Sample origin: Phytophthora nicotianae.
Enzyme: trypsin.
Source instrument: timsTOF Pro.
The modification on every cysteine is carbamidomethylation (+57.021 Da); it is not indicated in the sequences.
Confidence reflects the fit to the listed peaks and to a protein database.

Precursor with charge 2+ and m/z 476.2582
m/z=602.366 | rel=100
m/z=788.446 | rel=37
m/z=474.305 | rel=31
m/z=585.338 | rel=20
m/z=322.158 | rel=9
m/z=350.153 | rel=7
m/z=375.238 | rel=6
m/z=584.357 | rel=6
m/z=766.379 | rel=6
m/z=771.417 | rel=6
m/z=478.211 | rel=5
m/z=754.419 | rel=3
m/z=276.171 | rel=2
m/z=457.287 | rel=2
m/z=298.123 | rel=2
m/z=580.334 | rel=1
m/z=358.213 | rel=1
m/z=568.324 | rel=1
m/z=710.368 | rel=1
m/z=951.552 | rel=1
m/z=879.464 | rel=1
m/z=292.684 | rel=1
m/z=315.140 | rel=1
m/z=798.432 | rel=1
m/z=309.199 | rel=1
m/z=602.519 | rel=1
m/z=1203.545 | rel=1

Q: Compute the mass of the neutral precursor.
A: 950.502 Da, where the mass equals 2 times (m/z − 1.00728).

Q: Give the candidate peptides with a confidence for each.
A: YWQVVTR
Probability correct: 0.99

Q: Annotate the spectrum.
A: [(276.171, "y2"), (375.238, "y3"), (474.305, "y4"), (602.366, "y5"), (788.446, "y6"), (350.153, "b2"), (478.211, "b3"), (358.213, "y3-NH3"), (584.357, "y5-H2O"), (585.338, "y5-NH3"), (292.684, "y5-H2O(2+)"), (771.417, "y6-NH3"), (322.158, "a2")]

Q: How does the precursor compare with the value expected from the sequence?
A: Referenced to the computed m/z of 476.2560, the error is +4.7 ppm.

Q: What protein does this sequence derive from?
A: Lysosomal Pro-X carboxypeptidase (AM588_10010611, A0A0W8DI44), residues 295 to 301; it is shared, with other genes numbering 4.